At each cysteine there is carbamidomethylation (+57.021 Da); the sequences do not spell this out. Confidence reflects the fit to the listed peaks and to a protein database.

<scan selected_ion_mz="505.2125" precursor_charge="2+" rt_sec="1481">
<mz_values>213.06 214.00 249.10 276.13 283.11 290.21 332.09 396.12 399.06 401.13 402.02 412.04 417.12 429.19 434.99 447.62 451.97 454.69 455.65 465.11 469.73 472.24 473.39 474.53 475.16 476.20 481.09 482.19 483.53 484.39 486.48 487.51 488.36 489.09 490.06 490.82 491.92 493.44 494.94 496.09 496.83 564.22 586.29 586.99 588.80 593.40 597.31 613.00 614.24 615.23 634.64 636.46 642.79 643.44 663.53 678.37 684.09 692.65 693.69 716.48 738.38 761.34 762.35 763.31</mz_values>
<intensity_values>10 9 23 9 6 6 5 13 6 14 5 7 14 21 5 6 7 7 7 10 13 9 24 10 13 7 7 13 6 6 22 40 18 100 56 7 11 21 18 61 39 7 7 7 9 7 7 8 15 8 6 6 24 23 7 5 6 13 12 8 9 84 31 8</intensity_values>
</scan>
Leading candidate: TM(+15.99)FNASEGH
Certainty: 0.98
Mods: oxidation on M2; Formula: C41H60N12O16S; Calculated mass: 1008.3971 Da; Error: +13.2 ppm; Measured neutral mass: 1008.410 Da
Annotation:
213.06: y2
249.10: b2
396.12: b3
429.19: y4
454.69: y8^2+
482.19: y5-18 or a4
496.09: precursor-18^2+
564.22: b5-17
597.31: y6-17
614.24: y6
761.34: y7
762.35: y7 M+1

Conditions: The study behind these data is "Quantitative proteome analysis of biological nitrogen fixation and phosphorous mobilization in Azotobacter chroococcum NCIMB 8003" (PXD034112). The sample: organism: Azotobacter chroococcum; strain: NCIMB 8003; material: cells. The digestion used trypsin. Spectra from Orbitrap Fusion, fragmentation method CID. The fragment scans are low resolution (about ±0.5 m/z).